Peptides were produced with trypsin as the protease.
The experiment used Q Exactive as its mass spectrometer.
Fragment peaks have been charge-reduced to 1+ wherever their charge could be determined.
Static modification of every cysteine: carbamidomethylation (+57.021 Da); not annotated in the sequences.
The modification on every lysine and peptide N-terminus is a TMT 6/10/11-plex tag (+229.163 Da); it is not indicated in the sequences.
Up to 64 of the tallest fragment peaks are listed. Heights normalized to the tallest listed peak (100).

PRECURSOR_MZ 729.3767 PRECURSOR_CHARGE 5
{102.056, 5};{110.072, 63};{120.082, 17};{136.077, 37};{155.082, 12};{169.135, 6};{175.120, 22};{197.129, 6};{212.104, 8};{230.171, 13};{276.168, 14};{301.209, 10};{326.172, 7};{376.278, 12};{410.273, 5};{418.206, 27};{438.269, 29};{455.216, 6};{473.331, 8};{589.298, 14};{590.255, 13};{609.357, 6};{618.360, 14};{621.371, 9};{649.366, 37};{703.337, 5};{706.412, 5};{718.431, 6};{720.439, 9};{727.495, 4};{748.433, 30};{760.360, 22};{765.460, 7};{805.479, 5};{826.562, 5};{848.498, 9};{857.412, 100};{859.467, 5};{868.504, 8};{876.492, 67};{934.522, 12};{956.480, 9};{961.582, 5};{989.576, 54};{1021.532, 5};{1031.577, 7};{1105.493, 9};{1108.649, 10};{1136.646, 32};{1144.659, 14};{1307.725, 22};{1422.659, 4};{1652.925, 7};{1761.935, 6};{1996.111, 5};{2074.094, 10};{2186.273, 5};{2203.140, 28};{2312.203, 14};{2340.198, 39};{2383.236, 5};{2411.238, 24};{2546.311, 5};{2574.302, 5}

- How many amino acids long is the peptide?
  Its length is 32 residues.

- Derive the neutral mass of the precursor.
  That works out to 3641.847 Da: (m/z − 1.00728) × 5.

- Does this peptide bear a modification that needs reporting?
  Negative.

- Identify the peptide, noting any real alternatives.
  1. AHPNVQLFVASLDSHLDEHAYIVPGLGDAGDR | high, 99%

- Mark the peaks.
  102.056: imm. E; 110.072: imm. H; 120.082: imm. F; 136.077: imm. Y; 155.082: internal PG; 169.135: internal VP-CO; 175.120: y1; 197.129: internal VP; 212.104: internal PN; 230.171: cleaved tag; 301.209: b1; 410.273: a2; 418.206: y4; 438.269: b2; 590.255: y6; 609.357: b9-H2O++; 618.360: b9++; 621.371: a4; 649.366: b4; 703.337: y7; 720.439: a5; 748.433: b5; 760.360: y8; 848.498: a6; 857.412: y9; 859.467: b6-NH3; 876.492: b6; 956.480: y10; 961.582: a7; 989.576: b7; 1108.649: a8; 1136.646: b8; 2074.094: b17; 2203.140: b18; 2312.203: a19; 2340.198: b19; 2383.236: a20; 2411.238: b20; 2546.311: a21; 2574.302: b21

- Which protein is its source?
  Uracil phosphoribosyltransferase (upp, Q0KD57), residues 179 to 210.